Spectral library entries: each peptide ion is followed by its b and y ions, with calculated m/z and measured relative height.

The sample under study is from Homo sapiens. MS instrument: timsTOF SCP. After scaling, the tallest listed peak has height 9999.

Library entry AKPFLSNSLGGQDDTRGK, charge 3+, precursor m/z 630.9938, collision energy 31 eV
461.283|6240 y4
467.223|6508 y9++
557.345|2751 b5
576.310|6708 y5
624.302|7450 y12++
667.818|9999 y13++
691.337|4497 y6
724.360|5971 y14++
845.452|4899 b8
846.421|7782 y16++
933.438|1410 y9

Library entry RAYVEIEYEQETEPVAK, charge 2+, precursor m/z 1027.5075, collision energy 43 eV
414.271|7358 y4
490.277|9906 b4
543.314|9999 y5
619.320|5659 b5
861.446|5566 b7
901.463|6884 y8
1030.505|8207 y9
1281.611|5190 b10
1410.654|4057 b11

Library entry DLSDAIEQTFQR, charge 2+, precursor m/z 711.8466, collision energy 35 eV
229.118|2121 b2
303.178|2878 y2
316.150|3523 b3
431.177|2878 b4
450.246|2273 y3
502.214|9999 b5
551.294|5683 y4
615.298|985 b6
679.352|4772 y5
744.341|2539 b7
808.395|8900 y6
872.400|2802 b8
921.479|3296 y7
973.447|1515 b9
992.516|985 y8
1107.543|3220 y9
1194.575|2954 y10
1248.574|1099 b11

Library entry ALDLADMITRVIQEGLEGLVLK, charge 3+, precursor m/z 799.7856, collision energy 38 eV
300.155|7597 b3
413.239|2719 b4
484.277|4960 b5
771.497|5200 y7
828.519|6479 y8
834.506|5517 y15++
900.027|6557 y16++
993.059|3679 y18++
1107.114|9999 y20++
1198.704|6318 y11

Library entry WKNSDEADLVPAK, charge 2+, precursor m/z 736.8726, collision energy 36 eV
315.182|9999 b2
315.203|7084 y3
414.271|2761 y4
429.224|6508 b3
516.257|4375 b4
527.355|4167 y5
631.283|5000 b5
642.382|1354 y6
713.419|4218 y7
831.363|3906 b7
842.462|2344 y8
946.390|5053 b8
957.489|2605 y9
1044.521|6039 y10
1158.543|3645 b10
1158.564|4843 y11

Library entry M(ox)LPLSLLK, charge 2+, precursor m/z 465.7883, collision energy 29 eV
260.197|9999 y2
261.127|5380 b2
373.281|5000 y3
460.313|7655 y4
558.296|4177 b5
573.397|9115 y5
670.450|6835 y6
671.380|4494 b6
783.534|3545 y7

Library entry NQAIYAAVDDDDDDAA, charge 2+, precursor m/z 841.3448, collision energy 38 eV
243.109|9999 b2
314.146|8617 b3
427.230|9428 b4
506.173|4309 y5
590.293|6586 b5
621.200|8046 y6
661.330|7480 b6
732.367|9999 b7
736.227|5854 y7
831.436|3820 b8
851.254|7885 y8
950.322|5283 y9
1021.359|4309 y10
1061.490|5283 b10
1092.396|5122 y11
1176.517|4714 b11

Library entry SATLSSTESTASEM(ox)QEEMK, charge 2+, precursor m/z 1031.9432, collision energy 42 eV
260.124|5092 b3
278.153|8910 y2
373.208|3364 b4
407.196|5454 y3
460.240|3728 b5
536.238|9999 y4
547.272|6274 b6
648.320|5361 b7
664.297|3728 y5
777.362|4545 b8
811.332|8910 y6
864.395|3364 b9
965.442|4362 b10
1027.407|5361 y8
1036.479|4362 b11
1098.444|7729 y9
1123.511|2727 b12
1199.492|909 y10
1286.524|9999 y11

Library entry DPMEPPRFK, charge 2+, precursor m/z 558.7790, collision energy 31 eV
344.127|7455 b3
450.282|5312 y3
473.170|6327 b4
547.335|3728 y4
644.388|9999 y5
667.276|4011 b6
773.430|7685 y6
904.471|2373 y7

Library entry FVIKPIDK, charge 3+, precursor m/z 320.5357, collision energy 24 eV
262.140|7812 y2
375.224|4238 y3
472.277|9999 y4
600.372|6425 y5
713.456|596 y6

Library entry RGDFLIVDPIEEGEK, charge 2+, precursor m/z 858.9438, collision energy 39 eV
276.155|3935 y2
329.157|4509 b3
462.219|9999 y4
589.309|9018 b5
591.262|5820 y5
702.393|5903 b6
704.346|5820 y6
801.399|8442 y7
801.462|6723 b7
916.426|5165 y8
916.489|6230 b8
1015.494|8359 y9
1128.578|3852 y10

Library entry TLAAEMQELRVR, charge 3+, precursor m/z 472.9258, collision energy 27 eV
357.213|5371 b4
466.261|7026 y7++
530.782|5942 y8++
566.301|6855 y9++
601.819|9999 y10++
658.361|6342 y11++

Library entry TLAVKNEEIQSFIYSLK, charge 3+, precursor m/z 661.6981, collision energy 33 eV
499.779|6782 b9++
563.809|6230 b10++
623.376|6918 y5
627.382|9999 b6
857.477|5888 y7
862.449|4177 b15++
885.468|4384 b8
985.535|7397 y8
998.552|4658 b9

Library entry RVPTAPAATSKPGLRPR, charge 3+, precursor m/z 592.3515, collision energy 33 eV
272.172|9643 y2
311.687|9999 b6++
348.219|8793 y6++
382.724|9643 b8++
412.267|9574 y7++
454.277|2481 b4
506.307|6879 y9++
525.314|5034 b5
541.825|7021 y10++
598.378|4043 y5
625.870|7021 y12++
693.404|4326 b7
695.431|5815 y6
711.912|3474 y14++
764.441|9218 b8
809.973|6098 y16++
865.489|5175 b9
952.521|4609 b10
1080.616|1844 b11